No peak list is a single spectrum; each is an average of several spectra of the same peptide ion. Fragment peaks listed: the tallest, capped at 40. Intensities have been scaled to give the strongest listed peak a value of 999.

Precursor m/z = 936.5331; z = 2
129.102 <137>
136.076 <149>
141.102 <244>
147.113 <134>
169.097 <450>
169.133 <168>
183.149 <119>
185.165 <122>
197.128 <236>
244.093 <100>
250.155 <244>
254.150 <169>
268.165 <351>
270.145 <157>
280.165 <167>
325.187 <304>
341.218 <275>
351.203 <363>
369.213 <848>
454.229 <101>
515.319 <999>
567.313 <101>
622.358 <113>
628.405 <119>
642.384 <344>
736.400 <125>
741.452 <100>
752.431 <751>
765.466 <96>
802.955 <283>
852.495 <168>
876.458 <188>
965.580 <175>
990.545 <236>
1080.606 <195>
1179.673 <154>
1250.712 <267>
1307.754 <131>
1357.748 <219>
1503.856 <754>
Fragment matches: 147.11 [y1 +K]; 515.32 [y5]; 628.41 [y6 +I]; 765.47 [y7 +H]; 852.50 [y8 +S]; 965.58 [y9 +L]; 1080.61 [y10 +D]; 1179.67 [y11 +V]; 1250.71 [y12 +A]; 1503.86 [y15 +PGV]; 752.43 [y15²⁺]; 802.96 [y16²⁺ +T]; 169.10 [b2 +AP]; 268.17 [b3 +V]; 369.21 [b4 +T]; 622.36 [b7 +PGV]; 1357.75 [b14]; 129.10 [y1-H2O]; 250.16 [b3-H2O]; 351.20 [b4-H2O]; 141.10 [a2]; 341.22 [a4]; 169.13 [internal PV-CO]; 197.13 [internal PV]; 254.15 [internal PGV]; 270.15 [internal PTA]; 325.19 [internal PGVA]
Best candidate: APVTPGVAVDLSHIPTAVK
Certainty: near certain
Mods: none
Theoretical neutral mass: 1871.0516 Da
Intensity explained: 81%
Protein match: Malate dehydrogenase (mdh, P61889)
Residues: 36-54

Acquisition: In terms of species, the sample is from Escherichia coli. Peptide fragmentation: HCD.